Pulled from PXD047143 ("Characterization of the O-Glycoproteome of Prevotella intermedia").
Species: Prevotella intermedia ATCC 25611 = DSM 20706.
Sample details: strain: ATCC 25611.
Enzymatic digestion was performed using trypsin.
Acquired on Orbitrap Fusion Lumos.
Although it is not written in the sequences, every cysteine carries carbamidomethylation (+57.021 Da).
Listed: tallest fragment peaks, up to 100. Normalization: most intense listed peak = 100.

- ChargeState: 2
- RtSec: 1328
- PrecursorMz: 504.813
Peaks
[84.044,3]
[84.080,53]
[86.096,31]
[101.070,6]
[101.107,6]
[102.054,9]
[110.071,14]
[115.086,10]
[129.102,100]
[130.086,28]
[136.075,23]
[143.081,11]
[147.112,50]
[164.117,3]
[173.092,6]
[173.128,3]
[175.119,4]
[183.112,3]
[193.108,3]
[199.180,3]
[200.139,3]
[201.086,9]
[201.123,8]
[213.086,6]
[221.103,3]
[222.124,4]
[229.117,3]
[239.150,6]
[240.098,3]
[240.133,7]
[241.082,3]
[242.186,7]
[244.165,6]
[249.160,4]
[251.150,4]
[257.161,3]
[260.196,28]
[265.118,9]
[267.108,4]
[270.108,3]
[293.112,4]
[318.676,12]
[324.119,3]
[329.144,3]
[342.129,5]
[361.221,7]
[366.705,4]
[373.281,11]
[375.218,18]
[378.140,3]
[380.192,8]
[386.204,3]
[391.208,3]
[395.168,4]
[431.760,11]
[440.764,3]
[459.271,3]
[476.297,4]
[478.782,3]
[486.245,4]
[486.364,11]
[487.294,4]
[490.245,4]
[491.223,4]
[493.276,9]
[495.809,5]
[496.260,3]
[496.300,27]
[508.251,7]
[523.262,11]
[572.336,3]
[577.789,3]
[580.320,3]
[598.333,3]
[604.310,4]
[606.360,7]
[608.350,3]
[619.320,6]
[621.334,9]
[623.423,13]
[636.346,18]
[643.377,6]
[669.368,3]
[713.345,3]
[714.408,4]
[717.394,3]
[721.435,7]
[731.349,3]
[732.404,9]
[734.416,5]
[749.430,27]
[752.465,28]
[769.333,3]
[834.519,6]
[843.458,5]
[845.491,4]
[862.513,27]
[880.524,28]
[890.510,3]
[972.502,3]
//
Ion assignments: y1 +K at 147.112 | y2 +L at 260.196 | y3 +L at 373.281 | y4 +L at 486.364 | y5 +H at 623.423 | y6 +E at 752.465 | y7 +Q at 880.524 | y7²⁺ at 440.764 | b2 +KQ at 257.161 | b3 +E at 386.204 | b4 +H at 523.262 | b5 +L at 636.346 | b5²⁺ at 318.676 | b6 +L at 749.430 | b6²⁺ at 375.218 | b7 +L at 862.513 | b7²⁺ at 431.760 | y1-H2O at 129.102 | y1-NH3 at 130.086 | y2-H2O at 242.186 | b2-H2O at 239.150 | b2-NH3 at 240.133 | b5-NH3 at 619.320 | b6-NH3 at 732.404 | b6-NH3²⁺ at 366.705 | b7-NH3 at 845.491 | a1 at 101.107 | a5 at 608.350 | a6 at 721.435 | a7 at 834.519 | parent-H2O²⁺ at 495.809 | parent-NH3²⁺ at 496.300 | internal HL at 251.150 | internal EH at 267.108 | internal EHL at 380.192 | internal QEH at 395.168 | internal EHLL at 493.276 | internal QEHL at 508.251 | Imm-E-H2O at 84.044 | Imm-K-NH3 at 84.080 | Imm-L/I at 86.096 | Imm-Q at 101.070 | Imm-E at 102.054 | Imm-H at 110.071
Likeliest peptide: KQEHLLLK (prob. 0.99)
PTMs: none; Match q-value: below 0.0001
Likely interfering peptide: AAAEQAEEAAEAKPK, charge 3, m/z 505.25; its peaks: b2 at 143.081 | y2 at 244.165 | y5 at 572.336 | y6 at 643.377 | y8 at 843.458 | y9 at 972.502